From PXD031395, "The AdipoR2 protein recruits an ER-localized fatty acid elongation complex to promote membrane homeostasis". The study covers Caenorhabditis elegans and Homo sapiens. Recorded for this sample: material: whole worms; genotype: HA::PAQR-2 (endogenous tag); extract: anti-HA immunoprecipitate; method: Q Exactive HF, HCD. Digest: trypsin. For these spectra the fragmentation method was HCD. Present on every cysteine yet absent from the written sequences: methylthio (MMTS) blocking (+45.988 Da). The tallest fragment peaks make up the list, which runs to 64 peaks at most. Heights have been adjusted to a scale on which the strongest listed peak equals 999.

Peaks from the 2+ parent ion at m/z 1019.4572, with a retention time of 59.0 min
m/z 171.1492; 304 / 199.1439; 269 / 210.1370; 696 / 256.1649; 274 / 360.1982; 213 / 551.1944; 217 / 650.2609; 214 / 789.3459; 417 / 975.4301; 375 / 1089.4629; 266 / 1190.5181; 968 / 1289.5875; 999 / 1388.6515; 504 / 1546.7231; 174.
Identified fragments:
* 1289.5875 = y_11
* 1190.5181 = y_10
* 1388.6515 = y_12
* 789.3459 = y_7
* 975.4301 = y_8
* 171.1492 = a_2
* 256.1649 = b_3
* 199.1439 = b_2
* 1089.4629 = y_9
* 650.2609 = b_7
* 360.1982 = y_3
* 1546.7231 = y_14
Matches: {"VVGCSSAVVTNWGNEEQGR": 0.99}
Modified residues: only the fixed ones; Intensity explained: 84%; Backbone bonds with an ion: 10 of 18; From protein: Small ribosomal subunit protein eS12 (rps-12, P49196); Observed mass: 2036.900 Da; Order not fixed by the main ion series: C4-S5, S6-A7, G13-E16, Q17-R19